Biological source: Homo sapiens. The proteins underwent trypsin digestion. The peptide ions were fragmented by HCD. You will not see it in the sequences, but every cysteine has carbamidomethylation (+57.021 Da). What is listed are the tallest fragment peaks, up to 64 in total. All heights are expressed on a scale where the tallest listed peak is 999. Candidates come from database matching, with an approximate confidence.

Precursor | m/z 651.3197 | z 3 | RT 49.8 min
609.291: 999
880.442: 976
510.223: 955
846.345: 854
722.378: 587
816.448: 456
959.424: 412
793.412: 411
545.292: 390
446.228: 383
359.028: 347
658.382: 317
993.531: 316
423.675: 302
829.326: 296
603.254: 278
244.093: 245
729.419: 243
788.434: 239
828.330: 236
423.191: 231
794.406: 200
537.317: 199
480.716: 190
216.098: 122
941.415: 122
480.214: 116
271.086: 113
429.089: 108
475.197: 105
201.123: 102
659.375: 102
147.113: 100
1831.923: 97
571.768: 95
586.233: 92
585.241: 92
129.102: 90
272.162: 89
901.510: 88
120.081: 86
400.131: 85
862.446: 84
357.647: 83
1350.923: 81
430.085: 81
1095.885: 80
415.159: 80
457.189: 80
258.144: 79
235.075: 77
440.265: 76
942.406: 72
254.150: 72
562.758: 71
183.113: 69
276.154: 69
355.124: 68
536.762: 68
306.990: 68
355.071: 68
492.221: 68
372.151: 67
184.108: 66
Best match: QMSQQQDLLSALVSM(ox)EK [firm]
Elemental formula: C80H138N22O30S2; Calculated mass: 1950.9391 Da; Precursor mass error: -0.9 ppm; Explained intensity: 69%; Bonds covered: 12 of 16; Protein match: Cation channel sperm-associated protein 4 (CATSPER4, Q7RTX7); Residues: 439-455; Species: Homo sapiens
Interpreted peaks:
609.291: 999 [y5+]
880.442: 976 [y8+]
510.223: 955 [y4+]
846.345: 854 [b7+]
722.378: 587 [y6+]
816.448: 456 [y8-CH4SO+]
959.424: 412 [b8+]
793.412: 411 [y7+]
545.292: 390 [y10-NH3++]
446.228: 383 [?]
359.028: 347 [?]
658.382: 317 [y6-CH4SO+]
993.531: 316 [y9+]
423.675: 302 [?]
829.326: 296 [?]
603.254: 278 [b5+]
244.093: 245 [internal QD]
729.419: 243 [?]
788.434: 239 [?]
828.330: 236 [b7-H2O+]
423.191: 231 [y3+]
794.406: 200 [y14-H2O++]
537.317: 199 [?]
480.716: 190 [?]
216.098: 122 [internal SQ]
941.415: 122 [b8-H2O+]
480.214: 116 [?]
271.086: 113 [?]
429.089: 108 [?]
475.197: 105 [b4+]
201.123: 102 [internal LS]
659.375: 102 [?]
147.113: 100 [y1+]
1831.923: 97 [?]
571.768: 95 [?]
586.233: 92 [b5-NH3+]
585.241: 92 [b5-H2O+]
129.102: 90 [y1-H2O+]
272.162: 89 [internal LSA]
901.510: 88 [?]
120.081: 86 [?]
400.131: 85 [?]
862.446: 84 [?]
357.647: 83 [?]
1350.923: 81 [?]
430.085: 81 [?]
1095.885: 80 [?]
415.159: 80 [?]
457.189: 80 [b4-H2O+]
258.144: 79 [y2-H2O+]
235.075: 77 [internal SM(ox)]
440.265: 76 [?]
942.406: 72 [b8-NH3+]
254.150: 72 [internal LSA-H2O]
562.758: 71 [?]
183.113: 69 [internal LS-H2O]
276.154: 69 [y2+]
355.124: 68 [?]
536.762: 68 [?]
306.990: 68 [?]
355.071: 68 [?]
492.221: 68 [?]
372.151: 67 [internal QQD]
184.108: 66 [?]